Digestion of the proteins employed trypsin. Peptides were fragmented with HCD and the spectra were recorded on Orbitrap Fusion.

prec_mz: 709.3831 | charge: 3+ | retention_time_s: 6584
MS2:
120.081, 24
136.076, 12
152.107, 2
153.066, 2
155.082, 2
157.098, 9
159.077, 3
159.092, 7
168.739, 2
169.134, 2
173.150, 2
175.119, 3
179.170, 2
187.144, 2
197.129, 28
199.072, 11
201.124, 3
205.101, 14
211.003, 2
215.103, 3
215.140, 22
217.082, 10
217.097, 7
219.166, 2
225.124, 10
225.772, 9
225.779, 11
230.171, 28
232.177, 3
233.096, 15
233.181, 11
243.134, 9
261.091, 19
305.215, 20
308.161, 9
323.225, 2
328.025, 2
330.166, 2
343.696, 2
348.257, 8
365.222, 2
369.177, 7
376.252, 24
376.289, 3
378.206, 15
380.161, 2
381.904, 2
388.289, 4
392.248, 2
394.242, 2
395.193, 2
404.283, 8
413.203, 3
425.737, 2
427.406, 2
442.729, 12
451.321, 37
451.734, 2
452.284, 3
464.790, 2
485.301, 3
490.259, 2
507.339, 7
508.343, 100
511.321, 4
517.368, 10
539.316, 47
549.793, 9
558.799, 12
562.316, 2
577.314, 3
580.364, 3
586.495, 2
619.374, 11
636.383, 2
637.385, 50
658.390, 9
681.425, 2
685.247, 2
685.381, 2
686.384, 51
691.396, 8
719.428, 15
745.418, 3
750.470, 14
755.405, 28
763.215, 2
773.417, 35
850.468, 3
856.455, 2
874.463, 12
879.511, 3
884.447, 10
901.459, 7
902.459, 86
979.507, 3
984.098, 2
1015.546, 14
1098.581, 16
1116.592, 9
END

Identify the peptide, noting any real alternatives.
1) [+304.2071]-AYFSELTMELEGK[+304.2071] (0.99)

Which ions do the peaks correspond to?
451.321 [y1 +K[+304.2071]], 508.343 [y2 +G], 637.385 [y3 +E], 750.470 [y4 +L], 879.511 [y5 +E], 376.252 [b1 +[+304.2071]-A], 539.316 [b2 +Y], 686.384 [b3 +F], 773.417 [b4 +S], 902.459 [b5 +E], 1015.546 [b6 +L], 1116.592 [b7 +T], 619.374 [y3-18], 755.405 [b4-18], 884.447 [b5-18], 1098.581 [b7-18], 348.257 [a1], 511.321 [a2], 658.390 [a3], 745.418 [a4], 874.463 [a5], 187.144 [int LT-28], 197.129 [int LT-18], 199.072 [int SE-18], 205.101 [int TM-28], 215.140 [int LT], 217.082 [int SE], 225.124 [int EL-18], 233.096 [int TM], 243.134 [int EL], 261.091 [int ME], 330.166 [int SEL], 120.081 [F immonium], 136.076 [Y immonium], 305.215 [intact tag]

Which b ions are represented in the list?
b1, b2, b3, b4, b5, b6 and b7.

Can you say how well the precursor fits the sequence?
Calculated m/z 709.3827 implies an error of +0.6 ppm.